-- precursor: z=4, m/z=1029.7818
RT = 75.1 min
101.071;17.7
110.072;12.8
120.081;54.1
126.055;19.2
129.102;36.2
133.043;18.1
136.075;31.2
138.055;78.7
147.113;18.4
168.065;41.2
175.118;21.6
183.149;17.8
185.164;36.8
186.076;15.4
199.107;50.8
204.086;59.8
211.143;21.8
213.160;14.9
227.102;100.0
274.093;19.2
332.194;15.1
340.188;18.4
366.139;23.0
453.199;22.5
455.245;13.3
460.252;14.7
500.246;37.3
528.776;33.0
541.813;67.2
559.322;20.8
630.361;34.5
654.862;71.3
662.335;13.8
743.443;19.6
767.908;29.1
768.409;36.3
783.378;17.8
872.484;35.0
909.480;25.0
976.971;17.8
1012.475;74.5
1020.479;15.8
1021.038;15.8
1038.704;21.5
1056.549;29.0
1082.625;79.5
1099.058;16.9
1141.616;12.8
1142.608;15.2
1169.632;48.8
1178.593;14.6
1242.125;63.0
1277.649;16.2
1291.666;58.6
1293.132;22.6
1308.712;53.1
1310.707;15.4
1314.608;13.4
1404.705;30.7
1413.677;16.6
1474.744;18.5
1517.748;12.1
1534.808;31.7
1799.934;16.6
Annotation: y1+ = 147.113, y3+ = 332.194, y4+ = 460.252, y5+ = 559.322, y6+ = 630.361, y7+ = 743.443, y8+ = 872.484, y10+ = 1082.625, y10++ = 541.813, y12+ = 1308.712, y12++ = 654.862, y14+ = 1534.808, y14++ = 767.908, b4+ = 500.246, b8+ = 909.480, b8++ = 455.245, b9+ = 1056.549, b9++ = 528.776, b10+ = 1169.632, b16+ = 1799.934, b19++ = 1099.058, b22++ = 1242.125, b23++ = 1291.666, b25++ = 1404.705, b27++ = 1517.748, y1-H2O+ = 129.102, internal LP-CO = 183.149, internal PE-CO = 199.107, internal LP = 211.143, internal PE = 227.102, internal EPL = 340.188, internal PEPE = 453.199, Q immonium = 101.071, H immonium = 110.072, F immonium = 120.081, Y immonium = 136.075, y14++ M+1 = 768.409
Candidate: IRDDPALQFLPSELGFPHYSAQVPEPEPLELAVQNAK
Estimated confidence: probable
Lower-ranked matches: none
PTMs: none
Formula: C188H287N47O57
Precursor mass error: -0.6 ppm
Matched intensity: 66%
Bond coverage: 17 of 36
From protein: Radial spoke head protein 6 homolog A (RSPH6A, Q9H0K4)
Residues: 167-203
Species: Homo sapiens

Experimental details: This one is from Homo sapiens. Recorded for this sample: material: ejaculated spermatozoa. Note that fragmentation was by HCD.